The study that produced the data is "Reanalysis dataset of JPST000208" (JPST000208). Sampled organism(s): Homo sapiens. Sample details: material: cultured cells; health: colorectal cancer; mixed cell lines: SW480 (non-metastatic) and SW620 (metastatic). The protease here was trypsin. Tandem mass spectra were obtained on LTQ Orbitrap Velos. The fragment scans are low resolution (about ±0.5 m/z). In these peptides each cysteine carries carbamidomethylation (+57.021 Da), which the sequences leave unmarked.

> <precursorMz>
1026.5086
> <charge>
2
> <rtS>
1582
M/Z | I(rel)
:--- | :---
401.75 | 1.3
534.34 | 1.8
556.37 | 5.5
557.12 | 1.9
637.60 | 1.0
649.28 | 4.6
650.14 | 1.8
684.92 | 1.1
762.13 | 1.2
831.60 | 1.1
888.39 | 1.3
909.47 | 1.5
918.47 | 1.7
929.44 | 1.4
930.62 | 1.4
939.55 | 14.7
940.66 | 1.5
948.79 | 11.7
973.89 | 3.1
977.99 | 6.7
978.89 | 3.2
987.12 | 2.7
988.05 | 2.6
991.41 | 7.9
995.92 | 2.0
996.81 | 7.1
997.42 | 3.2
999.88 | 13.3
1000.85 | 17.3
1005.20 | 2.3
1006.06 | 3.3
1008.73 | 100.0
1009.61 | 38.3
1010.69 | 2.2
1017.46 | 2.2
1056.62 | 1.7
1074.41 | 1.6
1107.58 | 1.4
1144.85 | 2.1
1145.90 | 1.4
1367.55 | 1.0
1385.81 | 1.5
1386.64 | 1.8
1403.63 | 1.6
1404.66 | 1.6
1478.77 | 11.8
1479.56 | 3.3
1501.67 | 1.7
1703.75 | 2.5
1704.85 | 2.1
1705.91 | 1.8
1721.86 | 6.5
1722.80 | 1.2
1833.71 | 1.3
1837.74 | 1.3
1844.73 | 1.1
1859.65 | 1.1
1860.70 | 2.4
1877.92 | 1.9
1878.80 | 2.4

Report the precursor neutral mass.
2051.003 Da, from (m/z − 1.00728) × 2.

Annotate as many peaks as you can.
ion	m/z
y16++	948.79
b5	649.28
b13	1478.77
b15	1721.86
y4-H2O	556.37
y16-NH3	1878.80
b15-H2O	1703.75
b16++ or y16-H2O++	939.55
prec-H2O++	1017.46
b5 isotope	650.14
b15 isotope	1722.80

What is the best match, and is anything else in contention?
- RTFEDISEKGSLDQDRR (prob. 0.99)

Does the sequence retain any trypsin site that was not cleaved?
3: after R1, K9 and R16.

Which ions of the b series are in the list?
b5, b13 and b15.